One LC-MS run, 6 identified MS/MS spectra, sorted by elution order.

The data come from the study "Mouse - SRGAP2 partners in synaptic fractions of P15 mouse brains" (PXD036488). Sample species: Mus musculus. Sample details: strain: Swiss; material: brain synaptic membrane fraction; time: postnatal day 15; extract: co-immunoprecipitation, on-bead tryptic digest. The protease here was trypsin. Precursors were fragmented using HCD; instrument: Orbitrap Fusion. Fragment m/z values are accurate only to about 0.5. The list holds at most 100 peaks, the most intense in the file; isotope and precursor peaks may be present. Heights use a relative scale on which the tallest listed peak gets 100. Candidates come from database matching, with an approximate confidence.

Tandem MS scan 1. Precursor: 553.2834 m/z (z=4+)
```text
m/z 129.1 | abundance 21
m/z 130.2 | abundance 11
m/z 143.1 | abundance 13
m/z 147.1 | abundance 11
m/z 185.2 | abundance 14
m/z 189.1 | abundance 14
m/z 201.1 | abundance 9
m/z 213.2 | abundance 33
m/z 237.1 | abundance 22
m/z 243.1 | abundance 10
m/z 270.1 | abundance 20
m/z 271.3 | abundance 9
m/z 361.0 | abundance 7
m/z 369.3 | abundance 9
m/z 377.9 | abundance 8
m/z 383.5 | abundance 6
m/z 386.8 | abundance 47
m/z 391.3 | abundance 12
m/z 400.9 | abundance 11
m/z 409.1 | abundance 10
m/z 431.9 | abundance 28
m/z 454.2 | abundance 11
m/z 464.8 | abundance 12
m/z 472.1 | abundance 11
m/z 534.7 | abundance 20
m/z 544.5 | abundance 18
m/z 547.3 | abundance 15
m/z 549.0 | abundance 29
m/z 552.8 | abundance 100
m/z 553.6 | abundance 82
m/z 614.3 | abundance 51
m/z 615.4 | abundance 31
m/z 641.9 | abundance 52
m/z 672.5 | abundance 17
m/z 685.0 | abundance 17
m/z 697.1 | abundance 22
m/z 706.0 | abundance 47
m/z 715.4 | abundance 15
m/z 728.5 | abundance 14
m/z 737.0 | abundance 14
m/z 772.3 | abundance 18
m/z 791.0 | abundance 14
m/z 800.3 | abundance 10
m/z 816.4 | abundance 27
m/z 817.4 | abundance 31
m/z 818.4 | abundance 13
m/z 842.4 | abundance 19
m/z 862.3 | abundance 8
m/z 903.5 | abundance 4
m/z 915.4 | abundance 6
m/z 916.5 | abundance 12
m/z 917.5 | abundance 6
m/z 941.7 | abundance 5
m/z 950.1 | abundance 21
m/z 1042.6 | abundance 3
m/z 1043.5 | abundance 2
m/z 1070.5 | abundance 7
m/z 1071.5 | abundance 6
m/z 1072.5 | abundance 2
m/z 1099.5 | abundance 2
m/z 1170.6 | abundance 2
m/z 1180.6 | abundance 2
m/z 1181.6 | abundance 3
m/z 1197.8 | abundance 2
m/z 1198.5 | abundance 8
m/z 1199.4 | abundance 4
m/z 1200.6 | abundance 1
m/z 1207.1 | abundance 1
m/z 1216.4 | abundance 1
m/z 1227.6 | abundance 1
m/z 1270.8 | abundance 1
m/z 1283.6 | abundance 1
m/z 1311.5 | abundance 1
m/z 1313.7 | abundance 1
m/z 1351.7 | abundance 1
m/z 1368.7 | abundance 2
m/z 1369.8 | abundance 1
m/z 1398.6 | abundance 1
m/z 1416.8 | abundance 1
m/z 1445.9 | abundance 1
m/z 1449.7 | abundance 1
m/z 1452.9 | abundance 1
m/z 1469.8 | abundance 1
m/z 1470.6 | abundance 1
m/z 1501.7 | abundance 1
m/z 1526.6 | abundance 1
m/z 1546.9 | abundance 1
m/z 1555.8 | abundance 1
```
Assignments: b12²⁺ 641.9, precursor-H2O⁴⁺ 549.0, y15²⁺ 842.4, y13²⁺ 728.5, y3²⁺ 185.2, y8²⁺ 464.8, y3 369.3, b11 1181.6, y10-NH3 1099.5, b13-H2O 1351.7
Call: QGLVEDLELPSTSQAWSPPR
P(correct): 0.90
Formula: C97H152N26O33
Error: +1.3 ppm
Protein match: Chloride channel protein 2 (Clcn2, Q9R0A1)

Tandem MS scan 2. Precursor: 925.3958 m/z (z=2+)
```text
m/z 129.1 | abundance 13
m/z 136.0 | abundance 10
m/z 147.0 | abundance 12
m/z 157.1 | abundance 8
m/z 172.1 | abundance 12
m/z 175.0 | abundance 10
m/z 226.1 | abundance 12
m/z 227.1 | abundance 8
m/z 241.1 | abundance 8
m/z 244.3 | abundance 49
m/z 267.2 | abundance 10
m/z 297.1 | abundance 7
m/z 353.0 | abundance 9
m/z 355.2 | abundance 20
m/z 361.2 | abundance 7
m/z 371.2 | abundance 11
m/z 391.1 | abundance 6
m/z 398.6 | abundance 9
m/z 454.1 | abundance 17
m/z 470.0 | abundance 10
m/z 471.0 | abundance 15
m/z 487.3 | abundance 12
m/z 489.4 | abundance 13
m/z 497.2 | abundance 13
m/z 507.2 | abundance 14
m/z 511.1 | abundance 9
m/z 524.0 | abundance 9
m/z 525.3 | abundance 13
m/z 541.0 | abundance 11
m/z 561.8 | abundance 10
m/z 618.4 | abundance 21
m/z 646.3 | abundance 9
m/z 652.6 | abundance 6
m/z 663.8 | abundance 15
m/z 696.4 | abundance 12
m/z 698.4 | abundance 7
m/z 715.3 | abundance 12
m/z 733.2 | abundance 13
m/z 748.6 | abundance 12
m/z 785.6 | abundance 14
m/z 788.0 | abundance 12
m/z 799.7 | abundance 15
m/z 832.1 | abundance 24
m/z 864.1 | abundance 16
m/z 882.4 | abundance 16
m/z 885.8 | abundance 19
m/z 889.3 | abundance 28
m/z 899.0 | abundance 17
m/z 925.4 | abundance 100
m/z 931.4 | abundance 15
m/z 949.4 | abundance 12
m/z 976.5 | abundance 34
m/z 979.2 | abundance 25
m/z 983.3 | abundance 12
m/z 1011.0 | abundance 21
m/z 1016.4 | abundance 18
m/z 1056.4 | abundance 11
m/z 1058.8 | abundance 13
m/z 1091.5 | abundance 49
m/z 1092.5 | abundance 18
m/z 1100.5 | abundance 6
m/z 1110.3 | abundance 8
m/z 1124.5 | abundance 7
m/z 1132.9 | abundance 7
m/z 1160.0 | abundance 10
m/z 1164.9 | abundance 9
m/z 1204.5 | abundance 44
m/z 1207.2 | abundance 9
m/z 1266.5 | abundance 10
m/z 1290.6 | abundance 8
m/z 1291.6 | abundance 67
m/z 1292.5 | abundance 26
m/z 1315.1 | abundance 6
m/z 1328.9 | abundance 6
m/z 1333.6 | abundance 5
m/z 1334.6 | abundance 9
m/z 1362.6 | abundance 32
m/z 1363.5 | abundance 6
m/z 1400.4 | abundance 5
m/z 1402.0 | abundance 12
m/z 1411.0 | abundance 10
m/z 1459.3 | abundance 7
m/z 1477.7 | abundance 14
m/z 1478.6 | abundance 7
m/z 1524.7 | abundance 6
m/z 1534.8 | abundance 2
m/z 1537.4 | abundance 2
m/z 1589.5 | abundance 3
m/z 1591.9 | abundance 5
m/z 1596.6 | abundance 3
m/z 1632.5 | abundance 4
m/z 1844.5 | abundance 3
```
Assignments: y12 1291.6, y2 244.3, y10 1091.5, y11 1204.5, y9 976.5, y13 1362.6, y8 889.3, y12 isotope 1292.5, y5 618.4, y3-H2O or b4-H2O 355.2, y10 isotope 1092.5, y14 1477.7, y6 733.2, y1-H2O 129.1, b2 172.1, y2-H2O 226.1, y1 147.0, y4 487.3, b7 646.3, b3-H2O 241.1, y14 isotope 1478.6, b12-NH3 1100.5, b16-NH3 1589.5
Call: NGSNDASLDSGVDMNEPK
P(correct): 0.99
Formula: C72H116N22O33S
Error: -1.4 ppm
Protein match: Family with sequence similarity 171, member A1 (Fam171a1, A2ATK9)

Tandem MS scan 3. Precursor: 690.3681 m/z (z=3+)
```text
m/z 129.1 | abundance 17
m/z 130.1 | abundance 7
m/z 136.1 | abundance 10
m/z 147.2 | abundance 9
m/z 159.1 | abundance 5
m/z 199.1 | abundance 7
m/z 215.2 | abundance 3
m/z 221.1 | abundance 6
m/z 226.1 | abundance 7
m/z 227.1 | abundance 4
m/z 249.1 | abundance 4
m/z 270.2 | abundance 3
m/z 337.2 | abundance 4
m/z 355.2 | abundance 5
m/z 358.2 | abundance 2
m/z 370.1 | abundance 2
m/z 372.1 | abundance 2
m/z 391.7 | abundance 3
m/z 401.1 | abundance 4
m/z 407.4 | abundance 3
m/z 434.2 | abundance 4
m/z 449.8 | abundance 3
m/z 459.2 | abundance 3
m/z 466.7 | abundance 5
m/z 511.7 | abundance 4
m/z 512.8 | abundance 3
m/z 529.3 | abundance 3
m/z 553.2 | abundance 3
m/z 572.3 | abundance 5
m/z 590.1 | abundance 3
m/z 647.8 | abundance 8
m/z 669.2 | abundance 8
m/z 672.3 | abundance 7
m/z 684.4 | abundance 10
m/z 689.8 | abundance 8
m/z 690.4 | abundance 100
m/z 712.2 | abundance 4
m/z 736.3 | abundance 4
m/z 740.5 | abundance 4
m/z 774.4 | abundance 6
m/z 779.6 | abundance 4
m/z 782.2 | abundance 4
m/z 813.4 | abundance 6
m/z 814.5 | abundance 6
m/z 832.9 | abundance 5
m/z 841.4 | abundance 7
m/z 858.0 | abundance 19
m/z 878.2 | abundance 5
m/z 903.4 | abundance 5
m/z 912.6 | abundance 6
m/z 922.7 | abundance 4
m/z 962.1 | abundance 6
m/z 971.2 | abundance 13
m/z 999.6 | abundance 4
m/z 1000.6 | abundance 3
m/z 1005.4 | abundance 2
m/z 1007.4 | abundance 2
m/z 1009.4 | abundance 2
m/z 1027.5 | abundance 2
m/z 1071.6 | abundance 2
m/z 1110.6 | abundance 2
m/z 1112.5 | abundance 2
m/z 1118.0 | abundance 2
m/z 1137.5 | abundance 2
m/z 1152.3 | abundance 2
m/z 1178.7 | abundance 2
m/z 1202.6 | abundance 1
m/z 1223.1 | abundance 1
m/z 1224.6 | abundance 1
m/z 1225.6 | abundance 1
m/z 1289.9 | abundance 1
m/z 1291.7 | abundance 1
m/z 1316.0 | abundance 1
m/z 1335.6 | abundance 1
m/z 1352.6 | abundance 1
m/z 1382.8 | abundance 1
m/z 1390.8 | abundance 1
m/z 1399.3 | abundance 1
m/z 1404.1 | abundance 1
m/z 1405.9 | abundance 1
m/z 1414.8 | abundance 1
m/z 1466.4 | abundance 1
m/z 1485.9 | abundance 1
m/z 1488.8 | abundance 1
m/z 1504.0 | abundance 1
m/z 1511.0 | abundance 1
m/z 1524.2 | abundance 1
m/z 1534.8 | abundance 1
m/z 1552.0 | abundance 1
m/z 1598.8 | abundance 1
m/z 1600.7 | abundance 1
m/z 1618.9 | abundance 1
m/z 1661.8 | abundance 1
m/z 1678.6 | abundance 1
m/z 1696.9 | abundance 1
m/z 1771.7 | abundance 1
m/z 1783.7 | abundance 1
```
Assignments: y16²⁺ 858.0, y1-H2O 129.1, y18²⁺ 971.2, precursor-H2O³⁺ 684.4, y1 147.2, y18³⁺ 647.8, b2 226.1, b18²⁺ 962.1, b17²⁺ 912.6, b3 355.2, b17-H2O²⁺ 903.4, y9²⁺ 466.7, b3-H2O 337.2, b13²⁺ 740.5, y17²⁺ 922.7, b4-H2O 434.2, b10 1137.5, y13 1390.8, y12 1289.9
Call: KPEPVQTLDEARDGISSVK
P(correct): 0.99
Formula: C88H149N25O32
Error: +1.2 ppm
Protein match: WD repeat domain-containing protein 83 (Wdr83, Q9DAJ4)

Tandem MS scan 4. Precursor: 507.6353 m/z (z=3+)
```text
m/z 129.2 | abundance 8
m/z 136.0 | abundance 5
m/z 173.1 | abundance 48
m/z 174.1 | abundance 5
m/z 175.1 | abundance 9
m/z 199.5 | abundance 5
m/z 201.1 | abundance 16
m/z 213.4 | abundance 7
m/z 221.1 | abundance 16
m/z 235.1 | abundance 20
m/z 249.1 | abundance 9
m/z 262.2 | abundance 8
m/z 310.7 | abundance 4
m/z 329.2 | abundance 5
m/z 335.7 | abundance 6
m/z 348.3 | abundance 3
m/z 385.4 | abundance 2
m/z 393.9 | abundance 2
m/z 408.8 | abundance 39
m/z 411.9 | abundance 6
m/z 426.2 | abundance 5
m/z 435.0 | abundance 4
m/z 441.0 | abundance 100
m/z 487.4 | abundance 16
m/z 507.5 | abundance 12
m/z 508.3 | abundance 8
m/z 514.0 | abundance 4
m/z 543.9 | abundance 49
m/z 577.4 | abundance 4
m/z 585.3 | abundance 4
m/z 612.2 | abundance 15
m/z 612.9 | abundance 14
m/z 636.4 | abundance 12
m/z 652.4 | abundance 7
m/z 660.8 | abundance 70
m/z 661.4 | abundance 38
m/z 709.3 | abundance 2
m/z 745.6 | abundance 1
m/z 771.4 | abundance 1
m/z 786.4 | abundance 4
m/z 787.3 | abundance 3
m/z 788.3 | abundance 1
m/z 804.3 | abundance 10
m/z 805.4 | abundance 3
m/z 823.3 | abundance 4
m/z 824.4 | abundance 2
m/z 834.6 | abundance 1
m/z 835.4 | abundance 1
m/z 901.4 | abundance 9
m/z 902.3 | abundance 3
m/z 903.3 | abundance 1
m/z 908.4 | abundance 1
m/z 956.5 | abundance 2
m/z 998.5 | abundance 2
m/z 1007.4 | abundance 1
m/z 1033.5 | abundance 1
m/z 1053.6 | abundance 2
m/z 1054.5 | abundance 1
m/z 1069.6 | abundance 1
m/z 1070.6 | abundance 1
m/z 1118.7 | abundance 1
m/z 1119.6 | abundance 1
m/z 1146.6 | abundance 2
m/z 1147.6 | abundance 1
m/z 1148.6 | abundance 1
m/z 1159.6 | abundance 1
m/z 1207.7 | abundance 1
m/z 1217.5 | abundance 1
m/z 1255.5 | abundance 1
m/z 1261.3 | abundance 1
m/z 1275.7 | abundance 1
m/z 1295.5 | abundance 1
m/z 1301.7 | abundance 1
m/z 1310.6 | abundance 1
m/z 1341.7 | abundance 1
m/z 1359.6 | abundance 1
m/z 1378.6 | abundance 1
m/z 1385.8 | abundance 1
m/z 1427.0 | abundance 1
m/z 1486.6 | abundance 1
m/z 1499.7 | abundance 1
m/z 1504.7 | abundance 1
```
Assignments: y11³⁺ 441.0, y11²⁺ 660.8, y9²⁺ 543.9, a2 173.1, y10³⁺ 408.8, b2 201.1, y8²⁺ 487.4, y10²⁺ 612.2, y1 175.1, y5²⁺ 335.7, b8²⁺ 426.2, y8-NH3 956.5
Call: SIPHITSDRLLIR
P(correct): 0.99
Formula: C67H117N21O19
Error: +0.4 ppm
Protein match: Dihydropyrimidinase-related protein 1 (Crmp1, P97427)

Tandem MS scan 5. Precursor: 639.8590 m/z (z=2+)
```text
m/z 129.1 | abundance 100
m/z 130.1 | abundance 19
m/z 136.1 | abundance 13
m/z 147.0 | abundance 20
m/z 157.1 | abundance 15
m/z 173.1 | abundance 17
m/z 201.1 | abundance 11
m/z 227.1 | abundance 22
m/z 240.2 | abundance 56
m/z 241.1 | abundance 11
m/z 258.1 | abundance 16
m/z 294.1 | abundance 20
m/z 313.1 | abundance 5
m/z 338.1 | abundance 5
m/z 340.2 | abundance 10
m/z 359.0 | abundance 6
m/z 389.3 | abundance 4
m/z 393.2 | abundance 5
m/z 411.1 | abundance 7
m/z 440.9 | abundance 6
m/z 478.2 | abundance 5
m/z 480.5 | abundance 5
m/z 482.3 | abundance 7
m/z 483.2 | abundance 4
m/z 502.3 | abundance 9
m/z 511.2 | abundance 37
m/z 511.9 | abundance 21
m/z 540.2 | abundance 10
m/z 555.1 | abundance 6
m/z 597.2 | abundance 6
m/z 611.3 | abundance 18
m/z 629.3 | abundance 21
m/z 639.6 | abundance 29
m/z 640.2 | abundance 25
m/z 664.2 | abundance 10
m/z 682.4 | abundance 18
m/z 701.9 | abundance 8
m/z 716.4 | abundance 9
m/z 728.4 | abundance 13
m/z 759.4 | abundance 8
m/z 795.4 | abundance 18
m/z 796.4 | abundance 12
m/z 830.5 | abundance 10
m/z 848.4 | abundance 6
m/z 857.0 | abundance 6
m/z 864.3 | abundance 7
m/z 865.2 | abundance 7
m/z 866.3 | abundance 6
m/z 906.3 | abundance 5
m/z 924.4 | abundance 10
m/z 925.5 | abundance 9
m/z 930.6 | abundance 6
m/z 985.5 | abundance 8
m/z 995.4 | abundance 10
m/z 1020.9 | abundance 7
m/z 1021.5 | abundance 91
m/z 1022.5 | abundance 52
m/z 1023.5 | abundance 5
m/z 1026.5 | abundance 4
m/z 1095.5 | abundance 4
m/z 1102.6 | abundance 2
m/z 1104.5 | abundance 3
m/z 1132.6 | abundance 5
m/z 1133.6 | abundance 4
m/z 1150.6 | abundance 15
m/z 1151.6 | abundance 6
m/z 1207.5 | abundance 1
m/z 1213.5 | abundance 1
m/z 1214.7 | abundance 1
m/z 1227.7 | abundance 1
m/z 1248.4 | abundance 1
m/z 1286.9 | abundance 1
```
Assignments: y1-H2O 129.1, y9 1021.5, b2-H2O 240.2, y9 isotope 1022.5, y9²⁺ 511.2, y2 294.1, y1 147.0, y7 795.4, y5 611.3, y6 682.4, b2 258.1, y10 1150.6, y7 isotope 796.4, y4 540.2, y8 924.4, y9-H2O²⁺ 502.3, b9 985.5, b5 597.2, y10 isotope 1151.6, y3 393.2, b3-NH3 338.1, a10 1104.5
Call: KEPELAAFVFK
P(correct): 0.99
Formula: C62H95N13O16
Error: +1.2 ppm
Protein match: Rho guanine nucleotide exchange factor TIAM1 (Tiam1, Q60610)

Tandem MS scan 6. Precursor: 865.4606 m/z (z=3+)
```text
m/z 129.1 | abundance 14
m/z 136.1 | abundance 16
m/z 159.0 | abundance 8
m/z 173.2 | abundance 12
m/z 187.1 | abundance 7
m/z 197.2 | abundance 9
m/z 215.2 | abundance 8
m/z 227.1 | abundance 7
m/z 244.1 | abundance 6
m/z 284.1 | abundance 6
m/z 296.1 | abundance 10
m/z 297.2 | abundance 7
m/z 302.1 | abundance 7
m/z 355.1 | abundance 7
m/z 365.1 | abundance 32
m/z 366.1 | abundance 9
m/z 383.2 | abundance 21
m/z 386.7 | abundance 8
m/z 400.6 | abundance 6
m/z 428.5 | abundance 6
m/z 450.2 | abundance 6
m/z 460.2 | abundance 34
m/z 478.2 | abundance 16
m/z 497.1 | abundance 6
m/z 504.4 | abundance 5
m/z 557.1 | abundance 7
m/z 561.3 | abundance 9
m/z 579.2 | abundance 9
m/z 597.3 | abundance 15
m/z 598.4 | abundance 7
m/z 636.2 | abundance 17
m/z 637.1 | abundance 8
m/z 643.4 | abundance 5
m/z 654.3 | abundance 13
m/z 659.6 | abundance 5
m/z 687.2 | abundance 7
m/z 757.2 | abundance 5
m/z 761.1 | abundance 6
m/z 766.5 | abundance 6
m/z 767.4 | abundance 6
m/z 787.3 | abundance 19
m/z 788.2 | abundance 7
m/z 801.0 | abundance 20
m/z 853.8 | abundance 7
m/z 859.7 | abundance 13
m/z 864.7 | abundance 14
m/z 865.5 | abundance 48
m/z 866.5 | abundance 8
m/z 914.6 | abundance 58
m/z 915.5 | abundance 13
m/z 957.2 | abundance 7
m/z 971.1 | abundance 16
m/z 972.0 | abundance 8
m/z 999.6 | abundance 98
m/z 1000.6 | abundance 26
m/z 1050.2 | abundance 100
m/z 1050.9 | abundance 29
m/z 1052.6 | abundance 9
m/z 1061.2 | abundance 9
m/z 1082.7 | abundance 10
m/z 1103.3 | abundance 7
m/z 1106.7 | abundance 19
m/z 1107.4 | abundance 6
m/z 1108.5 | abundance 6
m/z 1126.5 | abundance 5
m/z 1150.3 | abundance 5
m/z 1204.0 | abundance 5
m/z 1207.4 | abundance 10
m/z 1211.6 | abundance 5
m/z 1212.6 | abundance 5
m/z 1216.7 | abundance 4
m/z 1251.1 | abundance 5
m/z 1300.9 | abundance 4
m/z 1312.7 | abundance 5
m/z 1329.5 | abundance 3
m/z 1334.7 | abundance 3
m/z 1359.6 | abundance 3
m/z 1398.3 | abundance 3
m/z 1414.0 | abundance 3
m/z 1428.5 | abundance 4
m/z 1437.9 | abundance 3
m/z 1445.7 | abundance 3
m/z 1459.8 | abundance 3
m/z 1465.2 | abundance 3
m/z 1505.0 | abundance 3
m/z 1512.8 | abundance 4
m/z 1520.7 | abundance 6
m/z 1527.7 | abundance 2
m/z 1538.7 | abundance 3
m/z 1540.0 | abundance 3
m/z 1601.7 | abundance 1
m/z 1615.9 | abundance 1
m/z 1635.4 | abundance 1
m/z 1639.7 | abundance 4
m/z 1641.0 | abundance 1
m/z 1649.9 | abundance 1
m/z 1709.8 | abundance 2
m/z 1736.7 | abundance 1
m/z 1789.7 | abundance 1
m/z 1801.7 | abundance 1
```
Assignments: y20²⁺ 1050.2, y19²⁺ 999.6, y17²⁺ 914.6, y4 460.2, b4-H2O 365.1, b4 383.2, y15²⁺ 801.0, y7 787.3, y21²⁺ 1106.7, b7-H2O 636.2, y18²⁺ 971.1, b5-H2O 478.2, b6 597.3, y1-H2O 129.1, precursor-H2O³⁺ 859.7, b7 654.3, b3 296.1, y5 561.3, a2 197.2, b6-H2O 579.2, b7-H2O isotope 637.1, b6 isotope 598.4, a4 355.1, y7 isotope 788.2, y22²⁺ 1150.3, y12 1329.5
Call: [-17.0265]-QIASLTGLVQSALLRGSEPETPSEK
P(correct): 0.99
Formula: C112H188N30O40
Error: +0.0 ppm
Protein match: SRC kinase signaling inhibitor 1 (Srcin1, Q9QWI6)